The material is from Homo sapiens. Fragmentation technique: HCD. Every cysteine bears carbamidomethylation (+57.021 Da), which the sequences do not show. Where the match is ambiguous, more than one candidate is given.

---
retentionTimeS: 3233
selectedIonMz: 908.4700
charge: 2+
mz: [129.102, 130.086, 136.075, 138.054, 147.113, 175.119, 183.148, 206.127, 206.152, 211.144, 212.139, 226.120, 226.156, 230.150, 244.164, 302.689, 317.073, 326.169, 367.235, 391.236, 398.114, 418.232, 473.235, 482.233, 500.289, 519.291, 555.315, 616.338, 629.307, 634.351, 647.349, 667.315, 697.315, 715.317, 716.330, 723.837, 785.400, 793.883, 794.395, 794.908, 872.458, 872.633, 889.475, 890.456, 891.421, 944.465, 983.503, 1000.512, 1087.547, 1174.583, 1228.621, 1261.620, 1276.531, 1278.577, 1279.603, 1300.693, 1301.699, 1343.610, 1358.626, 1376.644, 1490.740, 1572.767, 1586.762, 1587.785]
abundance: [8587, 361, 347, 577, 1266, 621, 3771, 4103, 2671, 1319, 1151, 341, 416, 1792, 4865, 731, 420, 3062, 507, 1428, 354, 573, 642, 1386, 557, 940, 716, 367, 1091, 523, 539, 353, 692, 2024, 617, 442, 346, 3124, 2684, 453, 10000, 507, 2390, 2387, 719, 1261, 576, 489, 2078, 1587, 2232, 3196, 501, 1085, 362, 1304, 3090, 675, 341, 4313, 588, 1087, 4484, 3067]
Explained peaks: 147.113: y1 +K, 244.164: y2 +P, 391.236: y3 +F, 519.291: y4 +Q, 647.349: y5 +Q, 872.458: y7 +PQ, 1000.512: y8 +Q, 1087.547: y9 +S, 1174.583: y10 +S, 1261.620: y11 +S, 1376.644: y12 +D, 1586.762: y14 +PI, 793.883: y14 2+, 230.150: b2 +TK, 555.315: b5 +PID, 944.465: b9, 1572.767: b14, 129.102: y1-H2O, 130.086: y1-NH3, 226.156: y2-H2O, 983.503: y8-NH3, 1358.626: y12-H2O, 212.139: b2-H2O, 1279.603: b12-H2O, 183.148: internal PI-CO, 211.144: internal PI, 326.169: internal PID, 482.233: internal QPQQ, 629.307: internal PQQQF
Best match: TKPIDSSSQPQQQFPK (0.99)
PTMs: none
Elemental formula: C79H126N22O27
Calculated mass: 1814.9163 Da
Share of listed intensity explained: 62%
Backbone bonds with an ion: 12 of 15
Protein match: Zinc finger protein 185 (ZNF185, O15231)
Protein positions: 92-107
Organism: Homo sapiens